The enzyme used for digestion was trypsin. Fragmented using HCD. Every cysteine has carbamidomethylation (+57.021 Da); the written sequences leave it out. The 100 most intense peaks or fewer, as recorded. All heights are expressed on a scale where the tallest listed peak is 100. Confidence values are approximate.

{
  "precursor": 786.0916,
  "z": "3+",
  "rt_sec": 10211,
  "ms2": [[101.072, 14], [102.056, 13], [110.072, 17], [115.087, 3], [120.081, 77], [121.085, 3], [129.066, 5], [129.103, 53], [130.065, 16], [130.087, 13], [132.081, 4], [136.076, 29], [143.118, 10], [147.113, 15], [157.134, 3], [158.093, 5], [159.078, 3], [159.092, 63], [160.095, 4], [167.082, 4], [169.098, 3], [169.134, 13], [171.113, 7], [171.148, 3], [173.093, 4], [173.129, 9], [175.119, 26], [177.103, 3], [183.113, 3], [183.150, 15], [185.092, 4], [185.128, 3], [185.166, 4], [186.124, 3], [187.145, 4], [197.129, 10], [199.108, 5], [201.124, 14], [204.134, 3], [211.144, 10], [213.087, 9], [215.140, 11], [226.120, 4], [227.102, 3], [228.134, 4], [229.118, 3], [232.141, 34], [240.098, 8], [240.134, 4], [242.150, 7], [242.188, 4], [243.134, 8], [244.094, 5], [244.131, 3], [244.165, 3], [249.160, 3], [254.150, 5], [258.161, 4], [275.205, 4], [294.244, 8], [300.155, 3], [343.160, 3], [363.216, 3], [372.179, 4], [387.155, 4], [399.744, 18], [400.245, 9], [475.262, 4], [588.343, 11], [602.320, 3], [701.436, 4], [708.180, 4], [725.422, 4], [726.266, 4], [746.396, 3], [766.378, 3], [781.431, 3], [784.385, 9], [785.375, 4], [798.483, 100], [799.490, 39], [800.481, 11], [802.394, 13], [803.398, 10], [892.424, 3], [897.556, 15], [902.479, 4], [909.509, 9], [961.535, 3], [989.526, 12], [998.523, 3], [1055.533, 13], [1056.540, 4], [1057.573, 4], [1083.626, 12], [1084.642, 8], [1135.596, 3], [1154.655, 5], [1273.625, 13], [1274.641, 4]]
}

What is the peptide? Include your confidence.
#1 KQDTVETPVGFAWVPLLKDGR [99%]

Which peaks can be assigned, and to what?
| m/z | ion |
|---|---|
| 175.12 | y1 |
| 232.14 | y2 |
| 475.26 | y4 |
| 588.34 | y5 |
| 701.44 | y6 |
| 798.48 | y7 |
| 399.74 | y7²⁺ |
| 897.56 | y8 |
| 1083.63 | y9 |
| 1154.66 | y10 |
| 802.39 | b7 |
| 998.52 | b9 |
| 1055.53 | b10 |
| 1273.63 | b12 |
| 158.09 | y1-NH3 |
| 240.13 | b2-NH3 |
| 784.39 | b7-H2O |
| 169.13 | internal PV-CO |
| 171.11 | internal TP-CO |
| 173.13 | internal TV-CO |
| 183.11 | internal TV-H2O |
| 183.15 | internal PL-CO |
| 197.13 | internal PV |
| 199.11 | internal TP |
| 201.12 | internal TV |
| 211.14 | internal PL |
| 229.12 | internal VE |
| 242.19 | internal LK |
| 244.09 | internal QD |
| 244.13 | internal KD |
| 254.15 | internal PVG |
| 101.07 | immonium Q |
| 102.06 | immonium E |
| 120.08 | immonium F |
| 159.09 | immonium W |
| 121.09 | immonium F+i |
| 160.10 | immonium W+i |
| 400.25 | y7²⁺+i |
| 799.49 | y7+i |
| 803.40 | b7+i |
| 1056.54 | b10+i |

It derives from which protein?
Dedicator of cytokinesis protein 11 (DOCK11, Q5JSL3), residues 747 to 767.

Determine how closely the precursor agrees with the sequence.
From the calculated m/z, 786.0935, an error of -2.4 ppm follows.